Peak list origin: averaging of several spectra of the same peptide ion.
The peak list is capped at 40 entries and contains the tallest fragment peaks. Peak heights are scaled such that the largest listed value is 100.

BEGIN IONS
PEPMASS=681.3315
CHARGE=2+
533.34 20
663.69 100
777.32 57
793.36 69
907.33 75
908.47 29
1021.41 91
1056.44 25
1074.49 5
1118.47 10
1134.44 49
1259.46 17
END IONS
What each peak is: y(6) (793.36); y(7) +N (907.33); y(8) +N (1021.41); y(9) +L (1134.44); b(9)-NH3 (1056.44); y(7) isotope (908.47)
Proposed peptides: {"LNLNNNFNENR": 0.90}
PTMs: none
Chemical formula: C56H88N20O20
Calculated monoisotopic mass: 1360.6484 Da
Share of listed intensity explained: 62%

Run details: Source organism: Plasmodium falciparum. The technique used to fragment the peptides was CID. Low-resolution MS/MS; allow 0.5 m/z on fragment masses.